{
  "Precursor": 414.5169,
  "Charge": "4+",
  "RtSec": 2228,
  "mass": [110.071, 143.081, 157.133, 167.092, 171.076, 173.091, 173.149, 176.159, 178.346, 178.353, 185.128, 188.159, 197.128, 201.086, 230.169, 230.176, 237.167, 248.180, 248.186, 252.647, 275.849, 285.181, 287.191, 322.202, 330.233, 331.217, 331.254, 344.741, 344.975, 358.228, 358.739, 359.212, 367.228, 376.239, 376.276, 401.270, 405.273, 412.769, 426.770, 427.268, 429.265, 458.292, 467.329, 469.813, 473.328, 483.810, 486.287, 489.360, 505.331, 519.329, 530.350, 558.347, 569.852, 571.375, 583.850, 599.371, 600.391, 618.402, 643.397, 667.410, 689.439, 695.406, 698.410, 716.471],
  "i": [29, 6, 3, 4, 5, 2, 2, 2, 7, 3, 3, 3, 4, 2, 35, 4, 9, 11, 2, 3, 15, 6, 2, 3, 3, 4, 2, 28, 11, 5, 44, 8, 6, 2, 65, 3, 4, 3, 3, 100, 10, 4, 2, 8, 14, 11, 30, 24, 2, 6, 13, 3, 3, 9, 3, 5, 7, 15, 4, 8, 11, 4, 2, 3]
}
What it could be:
1. (tmt)-EK(tmt)HLAEIK(tmt) | 50%
2. (tmt)-EK(tmt)HLAELK(tmt) | 50%
Mass alone cannot separate the I and L versions.
Identified fragments under the best match: 110.07 H immonium, 157.13 internal-LA-CO, 173.09 internal-AE-CO, 185.13 internal-LA, 201.09 internal-AE, 230.17 intact tag, 285.18 b3^3, 331.22 a1, 358.74 b2^2, 359.21 b1, 376.28 y1, 427.27 b3^2, 483.81 b4^2, 489.36 y2, 519.33 b5^2, 583.85 b6^2, 600.39 y3-H2O, 618.40 y3, 689.44 y4, 716.47 b2

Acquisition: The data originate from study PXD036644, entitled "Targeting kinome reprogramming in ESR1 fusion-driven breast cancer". Organisms in this study: Homo sapiens and Mus musculus. The sample: material: patient-derived xenograft tumor; clinical group: ER-positive breast cancer; fraction: 05. Digestion protease: trypsin. The mass spectrometer used was LTQ Orbitrap, with HCD as the fragmentation method.